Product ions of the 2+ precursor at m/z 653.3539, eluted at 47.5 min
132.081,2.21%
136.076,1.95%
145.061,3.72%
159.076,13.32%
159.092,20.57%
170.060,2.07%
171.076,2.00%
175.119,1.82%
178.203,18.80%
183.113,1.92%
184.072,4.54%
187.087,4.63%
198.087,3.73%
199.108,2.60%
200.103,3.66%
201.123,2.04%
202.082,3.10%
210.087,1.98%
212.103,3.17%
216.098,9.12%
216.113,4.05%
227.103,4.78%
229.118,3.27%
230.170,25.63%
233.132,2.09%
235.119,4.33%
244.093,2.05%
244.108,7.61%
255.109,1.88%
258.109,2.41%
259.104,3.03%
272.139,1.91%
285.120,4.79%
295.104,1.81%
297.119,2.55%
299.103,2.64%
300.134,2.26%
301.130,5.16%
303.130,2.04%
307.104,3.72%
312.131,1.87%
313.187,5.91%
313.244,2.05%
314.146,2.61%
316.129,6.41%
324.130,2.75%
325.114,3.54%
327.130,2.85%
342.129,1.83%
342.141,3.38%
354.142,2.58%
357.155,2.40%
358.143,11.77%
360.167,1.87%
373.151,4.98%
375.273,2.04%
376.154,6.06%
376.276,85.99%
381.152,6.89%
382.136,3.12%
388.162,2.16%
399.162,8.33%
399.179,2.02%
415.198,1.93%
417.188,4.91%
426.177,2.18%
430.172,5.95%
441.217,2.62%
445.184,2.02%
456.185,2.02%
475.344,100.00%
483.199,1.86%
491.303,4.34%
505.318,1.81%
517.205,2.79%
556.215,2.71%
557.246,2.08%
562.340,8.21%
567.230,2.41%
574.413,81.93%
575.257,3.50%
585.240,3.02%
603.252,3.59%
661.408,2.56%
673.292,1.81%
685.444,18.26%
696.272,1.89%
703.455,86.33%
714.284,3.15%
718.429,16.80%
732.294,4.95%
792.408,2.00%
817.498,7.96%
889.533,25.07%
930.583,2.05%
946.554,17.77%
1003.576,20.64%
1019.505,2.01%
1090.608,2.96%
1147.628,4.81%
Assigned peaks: {"int. GS": 145.061, "b2": 159.076, "imm W": 159.092, "int. GSG-H2O": 184.072, "b3-H2O": 198.087, "int. EV-CO": 201.123, "int. GSG": 202.082, "b3": 216.098, "int. GW-CO": 216.113, "int. EV": 229.118, "whole tag": 230.170, "int. GW": 244.108, "int. GSGG": 259.104, "b4-H2O": 285.120, "int. GGW": 301.130, "b4": 303.130, "int. WE": 316.129, "b5-H2O": 342.141, "int. GWE": 373.151, "y1": 376.276, "int. SGGW": 388.162, "b6-H2O": 399.162, "int. WEV": 415.198, "int. GGWE": 430.172, "y2": 475.344, "y3": 574.413, "a7": 575.257, "b7-H2O": 585.240, "b7": 603.252, "y4-H2O": 685.444, "y4": 703.455, "b8-H2O": 714.284, "b8": 732.294, "y5": 889.533, "y6": 946.554, "y7": 1003.576, "y8": 1090.608, "y9": 1147.628}
Matches: {"SAGSGGWEVVK(tmt)": 0.99}
Modified residues: a TMT 6/10/11-plex tag on K11; Elemental formula: C55[13C]4H93N14[15N]O18; Theoretical neutral mass: 1304.6928 Da; Precursor mass error: +0.4 ppm; Explained intensity: 74%; Cleavages seen: 9 of 10; Species: Mus musculus

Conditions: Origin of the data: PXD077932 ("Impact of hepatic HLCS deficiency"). The biological source of the sample is Mus musculus. The sample: run type: fraction series; material: liver; genotype: Hlcs floxed; time: 24 h fasted; tmt mix: eGFP-injected control and iCre-injected Hlcs liver knockout; fraction: 19. Proteins were cut into peptides with trypsin. Run on Orbitrap Fusion Lumos, fragmented with HCD.